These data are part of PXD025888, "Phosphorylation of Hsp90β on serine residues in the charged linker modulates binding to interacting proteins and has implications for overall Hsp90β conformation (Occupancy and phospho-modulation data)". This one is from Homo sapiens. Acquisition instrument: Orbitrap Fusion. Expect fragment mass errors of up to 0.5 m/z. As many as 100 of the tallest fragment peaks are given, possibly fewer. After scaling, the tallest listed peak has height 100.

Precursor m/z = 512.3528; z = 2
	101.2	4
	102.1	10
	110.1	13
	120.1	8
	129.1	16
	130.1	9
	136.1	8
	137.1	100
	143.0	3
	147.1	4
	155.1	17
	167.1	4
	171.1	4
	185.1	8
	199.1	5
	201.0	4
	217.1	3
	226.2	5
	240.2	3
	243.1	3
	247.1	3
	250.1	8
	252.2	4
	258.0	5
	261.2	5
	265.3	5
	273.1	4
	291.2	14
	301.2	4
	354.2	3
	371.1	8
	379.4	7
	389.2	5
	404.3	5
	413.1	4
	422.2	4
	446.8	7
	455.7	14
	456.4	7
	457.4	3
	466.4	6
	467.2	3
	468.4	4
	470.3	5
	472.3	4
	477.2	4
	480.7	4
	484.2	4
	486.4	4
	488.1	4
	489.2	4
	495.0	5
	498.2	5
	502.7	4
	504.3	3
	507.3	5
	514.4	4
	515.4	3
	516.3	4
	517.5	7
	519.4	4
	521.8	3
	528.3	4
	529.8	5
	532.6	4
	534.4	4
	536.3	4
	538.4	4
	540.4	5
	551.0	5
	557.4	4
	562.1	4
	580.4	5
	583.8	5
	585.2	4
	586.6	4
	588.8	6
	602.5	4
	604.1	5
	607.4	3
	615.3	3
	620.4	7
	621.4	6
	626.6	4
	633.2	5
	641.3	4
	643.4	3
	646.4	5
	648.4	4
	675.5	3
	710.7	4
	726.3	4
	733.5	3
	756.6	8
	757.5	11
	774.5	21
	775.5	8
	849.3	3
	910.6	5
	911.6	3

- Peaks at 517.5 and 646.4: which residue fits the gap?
  The spacing of 128.9 matches glutamate (E), whose residue mass is 129.0.

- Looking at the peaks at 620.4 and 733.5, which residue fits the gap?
  The interval measures 113.1 and matches leucine or isoleucine (L/I), residue mass 113.1.

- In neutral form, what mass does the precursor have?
  Taking the proton mass 1.00728 off the m/z and then multiplying by 2 gives 1022.691 Da.

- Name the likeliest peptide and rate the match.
  IK[Label:13C(6)15N(2)]QEIIK[Label:13C(6)15N(2)]K[Label:13C(6)15N(2)] (99%)

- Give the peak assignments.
    137.1 y1-H2O
  155.1 y1
  250.1 b2
  291.2 y2
  404.3 y3
  455.7 y7^2
  507.3 b4
  517.5 y4
  620.4 b5
  646.4 y5
  733.5 b6
  756.6 y6-H2O
  757.5 y6-NH3
  774.5 y6
  775.5 y6 iso1
  910.6 y7
  911.6 y7 iso1

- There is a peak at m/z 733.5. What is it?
  m/z: 733.5 | Ion: b6 | Description: the first 6 residues (IKQEII), charge 1+

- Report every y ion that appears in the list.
  y1, y2, y3, y4, y5, y6 and y7.

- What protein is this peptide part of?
  Vacuolar protein sorting-associated protein 53 homolog (VPS53, Q5VIR6), residues 252 to 259.

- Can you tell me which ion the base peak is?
  Ion y1-H2O is the peak at m/z 137.1: the last residue (K), charge 1+ after loss of water.